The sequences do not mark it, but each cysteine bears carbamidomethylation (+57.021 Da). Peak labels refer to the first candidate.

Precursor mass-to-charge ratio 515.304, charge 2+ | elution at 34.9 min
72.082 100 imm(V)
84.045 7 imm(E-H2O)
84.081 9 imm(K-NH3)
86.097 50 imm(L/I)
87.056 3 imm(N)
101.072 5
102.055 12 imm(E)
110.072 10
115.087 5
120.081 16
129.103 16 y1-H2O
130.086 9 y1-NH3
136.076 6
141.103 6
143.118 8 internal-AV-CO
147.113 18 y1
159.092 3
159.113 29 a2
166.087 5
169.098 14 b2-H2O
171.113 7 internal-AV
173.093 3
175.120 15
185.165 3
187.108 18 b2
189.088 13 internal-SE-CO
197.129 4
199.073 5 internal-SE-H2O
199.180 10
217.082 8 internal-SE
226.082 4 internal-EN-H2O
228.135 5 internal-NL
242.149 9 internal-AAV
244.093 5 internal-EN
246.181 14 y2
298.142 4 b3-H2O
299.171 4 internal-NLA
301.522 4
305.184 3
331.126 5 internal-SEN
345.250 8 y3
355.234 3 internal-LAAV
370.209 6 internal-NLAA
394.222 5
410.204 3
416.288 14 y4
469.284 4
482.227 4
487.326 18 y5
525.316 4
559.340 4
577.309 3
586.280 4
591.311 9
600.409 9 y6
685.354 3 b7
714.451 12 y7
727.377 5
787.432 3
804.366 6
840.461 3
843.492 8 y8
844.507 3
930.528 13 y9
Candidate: VSENLAAVVK
Estimated confidence: 0.99
Modified residues: none | Explained intensity: 75% | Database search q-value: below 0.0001 | From protein: 3-hydroxyacyl-CoA dehydrogenase NAD-binding domain-containing protein (OGH68_29135, A0ABY6IHF2) | Protein positions: 592-601 | Species: Streptomyces peucetius | Neutral mass: 1028.593 Da | Order not shown by the fragments: none

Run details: Source species: Streptomyces peucetius subsp. caesius. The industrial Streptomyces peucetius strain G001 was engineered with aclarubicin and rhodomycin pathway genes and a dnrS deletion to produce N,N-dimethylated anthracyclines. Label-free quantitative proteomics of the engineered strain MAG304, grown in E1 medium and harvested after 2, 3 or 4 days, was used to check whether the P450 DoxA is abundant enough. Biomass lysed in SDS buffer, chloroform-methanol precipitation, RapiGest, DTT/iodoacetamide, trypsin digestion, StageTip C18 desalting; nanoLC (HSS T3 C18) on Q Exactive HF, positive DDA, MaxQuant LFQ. The digesting enzyme was trypsin. Spectra were acquired by HCD fragmentation; the instrument was Q Exactive HF.